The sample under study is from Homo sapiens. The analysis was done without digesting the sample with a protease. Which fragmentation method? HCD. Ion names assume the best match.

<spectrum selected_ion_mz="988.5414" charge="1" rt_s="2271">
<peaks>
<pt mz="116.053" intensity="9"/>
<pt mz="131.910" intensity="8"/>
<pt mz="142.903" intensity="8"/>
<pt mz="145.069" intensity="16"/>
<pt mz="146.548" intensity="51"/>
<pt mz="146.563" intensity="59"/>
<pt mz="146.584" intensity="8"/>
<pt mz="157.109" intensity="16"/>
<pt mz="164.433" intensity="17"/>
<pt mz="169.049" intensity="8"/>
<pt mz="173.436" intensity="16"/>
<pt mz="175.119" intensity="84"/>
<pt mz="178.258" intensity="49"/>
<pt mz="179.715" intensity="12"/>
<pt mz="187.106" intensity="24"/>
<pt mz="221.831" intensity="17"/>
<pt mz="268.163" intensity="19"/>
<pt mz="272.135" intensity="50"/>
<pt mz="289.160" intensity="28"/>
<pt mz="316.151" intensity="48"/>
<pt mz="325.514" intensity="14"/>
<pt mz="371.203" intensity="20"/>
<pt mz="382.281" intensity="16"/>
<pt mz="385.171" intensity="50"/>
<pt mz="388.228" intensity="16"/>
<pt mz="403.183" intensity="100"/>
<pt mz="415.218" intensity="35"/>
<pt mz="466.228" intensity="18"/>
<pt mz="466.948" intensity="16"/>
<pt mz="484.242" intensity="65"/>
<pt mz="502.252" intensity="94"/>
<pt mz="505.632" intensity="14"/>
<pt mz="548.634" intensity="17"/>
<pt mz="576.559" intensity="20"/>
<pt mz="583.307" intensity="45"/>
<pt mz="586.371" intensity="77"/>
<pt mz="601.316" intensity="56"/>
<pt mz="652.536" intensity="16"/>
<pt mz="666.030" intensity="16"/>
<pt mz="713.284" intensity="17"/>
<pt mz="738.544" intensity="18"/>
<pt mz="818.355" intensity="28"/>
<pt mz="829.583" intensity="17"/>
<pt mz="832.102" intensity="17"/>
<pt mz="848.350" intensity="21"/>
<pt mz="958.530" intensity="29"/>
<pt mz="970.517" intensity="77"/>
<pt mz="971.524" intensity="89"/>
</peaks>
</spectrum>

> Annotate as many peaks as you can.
[(175.119, "y1"), (289.160, "y2"), (388.228, "y3"), (586.371, "y5"), (187.106, "b2"), (403.183, "b4"), (502.252, "b5"), (601.316, "b6"), (157.109, "y1-H2O"), (385.171, "b4-H2O"), (484.242, "b5-H2O"), (583.307, "b6-H2O"), (970.517, "p-H2O"), (971.524, "p-NH3"), (316.151, "internal VSE"), (415.218, "internal VSEV")]

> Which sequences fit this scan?
SVSEVVVNR
Certainty: 99%

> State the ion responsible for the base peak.
The signal at m/z 403.183 corresponds to b4, namely the first 4 residues (SVSE), charge 1+.

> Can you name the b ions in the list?
b2, b4, b5 and b6.

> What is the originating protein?
DNA-directed RNA polymerase, mitochondrial (POLRMT, O00411), residues 77 to 85.

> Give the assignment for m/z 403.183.
At m/z 403.183 the ion is b4, which denotes the first 4 residues (SVSE), charge 1+.